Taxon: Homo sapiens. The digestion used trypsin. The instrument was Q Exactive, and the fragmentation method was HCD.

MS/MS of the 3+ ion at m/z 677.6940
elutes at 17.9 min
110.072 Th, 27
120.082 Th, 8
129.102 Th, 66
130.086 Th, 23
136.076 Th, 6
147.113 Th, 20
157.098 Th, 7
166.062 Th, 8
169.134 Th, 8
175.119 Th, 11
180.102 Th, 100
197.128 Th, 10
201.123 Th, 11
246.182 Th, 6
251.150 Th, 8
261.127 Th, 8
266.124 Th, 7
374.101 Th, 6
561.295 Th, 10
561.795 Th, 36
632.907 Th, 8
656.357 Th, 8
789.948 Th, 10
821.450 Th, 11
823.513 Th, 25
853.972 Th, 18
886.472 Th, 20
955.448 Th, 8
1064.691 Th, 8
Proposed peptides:
  LM[Oxidation]EDM[Oxidation]DTVIKPRPQVVK [0.90]
Formula: C87H151N23O28S2
Intensity explained: 38%
Bond coverage: 7 of 16
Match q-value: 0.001
Protein: Calmodulin-regulated spectrin-associated protein 2 (CAMSAP2, Q08AD1)
Position in protein: 1244-1260
Order not fixed by the main ion series: L1-M2, D4-D6, T7-V8, I9-K10, P11-V15
Peak labels:
129.102	y1-H2O
130.086	y1-NH3
147.113	y1
197.128	b2-CH4SO
246.182	y2
261.127	b2
632.907	y11^2
656.357	precursor-CH4SO^3
821.450	y14^2
823.513	y7
1064.691	y9